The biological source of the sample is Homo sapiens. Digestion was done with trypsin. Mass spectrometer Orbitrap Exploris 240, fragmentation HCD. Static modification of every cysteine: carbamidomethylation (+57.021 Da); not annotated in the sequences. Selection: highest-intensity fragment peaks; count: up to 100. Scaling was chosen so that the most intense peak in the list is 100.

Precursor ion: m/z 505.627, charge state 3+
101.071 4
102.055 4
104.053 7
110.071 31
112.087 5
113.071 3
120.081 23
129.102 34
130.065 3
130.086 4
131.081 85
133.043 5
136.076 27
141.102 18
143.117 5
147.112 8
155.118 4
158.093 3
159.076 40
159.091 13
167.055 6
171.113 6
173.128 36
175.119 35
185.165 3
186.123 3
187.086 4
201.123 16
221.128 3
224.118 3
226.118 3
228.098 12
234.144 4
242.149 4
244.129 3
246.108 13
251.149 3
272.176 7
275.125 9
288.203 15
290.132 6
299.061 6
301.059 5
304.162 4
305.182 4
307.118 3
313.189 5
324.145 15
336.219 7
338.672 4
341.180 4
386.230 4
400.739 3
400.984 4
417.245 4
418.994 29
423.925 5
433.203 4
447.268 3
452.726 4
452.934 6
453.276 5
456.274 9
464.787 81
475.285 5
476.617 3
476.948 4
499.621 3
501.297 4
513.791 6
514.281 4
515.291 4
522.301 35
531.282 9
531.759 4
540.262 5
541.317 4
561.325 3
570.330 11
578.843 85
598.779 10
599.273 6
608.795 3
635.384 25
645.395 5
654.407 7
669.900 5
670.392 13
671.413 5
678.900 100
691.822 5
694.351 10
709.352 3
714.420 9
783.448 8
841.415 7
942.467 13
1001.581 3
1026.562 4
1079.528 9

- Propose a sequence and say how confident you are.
  SASILDKEINRLR
P(correct): 99%

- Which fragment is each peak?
  * 102.055 = imm(E)
* 112.087 = imm(R-NH3)
* 131.081 = a(2)
* 158.093 = y(1)-NH3
* 159.076 = b(2)
* 173.128 = int SI-CO
* 175.119 = y(1)
* 201.123 = int SI
* 228.098 = b(3)-H2O
* 244.129 = int DK
* 246.108 = b(3)
* 288.203 = y(2)
* 336.219 = y(5)(2+)
* 341.180 = b(4)-H2O
* 400.739 = y(6)(2+)
* 423.925 = y(10)(3+)
* 452.934 = y(11)(3+)
* 456.274 = y(7)-NH3(2+)
* 464.787 = y(7)(2+)
* 476.617 = y(12)(3+)
* 476.948 = y(12)(3+) M+1
* 499.621 = parent-H2O(3+)
* 513.791 = y(8)-NH3(2+)
* 522.301 = y(8)(2+)
* 541.317 = y(4)-NH3
* 570.330 = y(9)-NH3(2+)
* 578.843 = y(9)(2+)
* 635.384 = y(10)(2+)
* 654.407 = y(5)-NH3
* 669.900 = y(11)-H2O(2+)
* 670.392 = y(11)-NH3(2+)
* 678.900 = y(11)(2+)
* 714.420 = y(12)(2+)
* 783.448 = y(6)-NH3
* 1026.562 = y(8)-NH3